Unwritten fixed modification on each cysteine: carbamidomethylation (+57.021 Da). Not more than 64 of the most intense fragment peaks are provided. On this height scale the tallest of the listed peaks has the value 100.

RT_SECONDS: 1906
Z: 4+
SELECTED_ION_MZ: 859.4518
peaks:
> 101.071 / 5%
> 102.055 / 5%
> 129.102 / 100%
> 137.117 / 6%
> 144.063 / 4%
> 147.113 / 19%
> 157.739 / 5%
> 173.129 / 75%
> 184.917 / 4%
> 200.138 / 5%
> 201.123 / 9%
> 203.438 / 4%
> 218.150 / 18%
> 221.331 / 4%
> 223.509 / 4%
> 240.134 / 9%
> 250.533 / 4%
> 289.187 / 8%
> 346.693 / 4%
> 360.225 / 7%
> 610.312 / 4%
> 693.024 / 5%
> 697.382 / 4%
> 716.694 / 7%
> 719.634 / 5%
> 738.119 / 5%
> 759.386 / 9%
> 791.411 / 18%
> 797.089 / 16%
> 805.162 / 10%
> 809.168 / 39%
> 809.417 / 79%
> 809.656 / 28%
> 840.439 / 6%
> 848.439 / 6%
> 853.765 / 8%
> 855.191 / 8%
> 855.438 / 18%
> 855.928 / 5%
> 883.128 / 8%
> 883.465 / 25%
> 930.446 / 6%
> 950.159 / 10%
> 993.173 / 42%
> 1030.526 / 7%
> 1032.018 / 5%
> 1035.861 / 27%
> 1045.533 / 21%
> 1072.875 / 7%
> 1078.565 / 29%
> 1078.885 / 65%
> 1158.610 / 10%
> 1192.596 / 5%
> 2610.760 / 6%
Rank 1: TVKEEAEKPEREAKEQHQKLWEEQLAAAK isolated at M+1
Conf.: 0.90
Modifications: none | Molecular formula: C149H241N43O50 | Theoretical neutral mass: 3432.7637 Da | Matched intensity: 62% | Observed mass: 3433.778 Da (M+1 peak) | Order not fixed by the main ion series: T1-V2, E4-E7, K8-E15, Q16-Q18, W21-L25
Identified fragments:
- imm(Q), 101.071
- imm(E), 102.055
- y1-H2O+, 129.102
- y1+, 147.113
- a2+, 173.129
- y2-H2O+, 200.138
- b2+, 201.123
- y2+, 218.150
- y3+, 289.187
- y4+, 360.225
- b18+++, 716.694
- b19+++, 759.386
- b20+++, 797.089
- y27++++, 809.168
- y27++++ isotope, 809.417
- y14++, 840.439
- y22+++, 883.128
- y22+++ isotope, 883.465
- y26+++, 1035.861
- y9+, 1045.533
- b27+++, 1072.875
- y27+++, 1078.565
- y10+, 1158.610

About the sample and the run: The sample was sourced from Homo sapiens. Conditions of this sample: strain: MCF-7; material: cell lysate; method: SILAC, Q Exactive; silac pair: MCF-7 vs MCF-7 control. Proteolysis: trypsin. Spectra were acquired by HCD fragmentation.